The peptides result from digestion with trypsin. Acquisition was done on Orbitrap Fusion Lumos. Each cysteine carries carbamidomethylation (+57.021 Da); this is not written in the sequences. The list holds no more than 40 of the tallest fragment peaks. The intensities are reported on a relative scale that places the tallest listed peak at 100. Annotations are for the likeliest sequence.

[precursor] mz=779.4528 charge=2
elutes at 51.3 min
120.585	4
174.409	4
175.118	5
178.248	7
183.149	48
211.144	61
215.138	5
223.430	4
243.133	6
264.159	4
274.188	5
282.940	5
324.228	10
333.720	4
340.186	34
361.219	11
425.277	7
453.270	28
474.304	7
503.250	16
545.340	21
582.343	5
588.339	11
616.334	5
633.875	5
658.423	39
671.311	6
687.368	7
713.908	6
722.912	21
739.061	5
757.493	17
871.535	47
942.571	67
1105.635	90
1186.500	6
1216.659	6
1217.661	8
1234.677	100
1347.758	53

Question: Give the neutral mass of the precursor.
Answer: 1556.891 Da; that is (m/z − 1.00728) times 2.

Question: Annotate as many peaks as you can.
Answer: {"y1 +R": 175.118, "y2 +V": 274.188, "y3 +S": 361.219, "y4 +L": 474.304, "y5 +A": 545.340, "y6 +I": 658.423, "y7 +V": 757.493, "y8 +N": 871.535, "y9 +A": 942.571, "y10 +Y": 1105.635, "y11 +E": 1234.677, "y12 +I": 1347.758, "y13²⁺ +P": 722.912, "b2 +LP": 211.144, "b3 +I": 324.228, "b4 +E": 453.270, "b5 +Y": 616.334, "b6 +A": 687.368, "y11-H2O": 1216.659, "y11-NH3": 1217.661, "y13-H2O²⁺": 713.908, "a2": 183.149, "a4": 425.277, "a5": 588.339, "int(IE-CO)": 215.138, "int(IE)": 243.133, "int(PIE)": 340.186, "int(PIEY)": 503.250}

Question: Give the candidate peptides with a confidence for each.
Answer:
1. LPIEYANVIALSVR - 0.99